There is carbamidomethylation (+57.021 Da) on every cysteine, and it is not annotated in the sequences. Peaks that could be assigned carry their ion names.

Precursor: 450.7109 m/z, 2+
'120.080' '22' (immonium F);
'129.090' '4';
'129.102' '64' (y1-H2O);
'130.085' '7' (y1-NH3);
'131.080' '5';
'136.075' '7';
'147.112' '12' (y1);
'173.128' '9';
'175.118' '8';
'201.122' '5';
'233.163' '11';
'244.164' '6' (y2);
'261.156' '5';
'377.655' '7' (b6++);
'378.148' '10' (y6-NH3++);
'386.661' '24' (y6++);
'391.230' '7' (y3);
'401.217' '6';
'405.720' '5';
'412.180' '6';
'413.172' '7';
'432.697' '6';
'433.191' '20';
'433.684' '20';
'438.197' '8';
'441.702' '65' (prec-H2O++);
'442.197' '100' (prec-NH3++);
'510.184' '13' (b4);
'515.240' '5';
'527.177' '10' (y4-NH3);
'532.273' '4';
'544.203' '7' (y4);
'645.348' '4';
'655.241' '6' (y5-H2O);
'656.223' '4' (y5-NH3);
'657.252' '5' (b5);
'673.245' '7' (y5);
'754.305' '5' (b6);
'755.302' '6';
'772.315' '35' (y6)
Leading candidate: KVEDFPK with a calcium ion in place of two protons (+37.947 Da); the site is not settled - highly likely, 90%

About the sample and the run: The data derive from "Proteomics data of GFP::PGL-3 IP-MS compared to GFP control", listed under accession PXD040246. The biological source of the sample is Caenorhabditis elegans. Conditions of this sample: material: embryos; treatment: heat stress (26 °C); extract: GFP-Trap immunoprecipitation. The digesting enzyme was trypsin. Instrument = Orbitrap Exploris 480; fragmentation = HCD.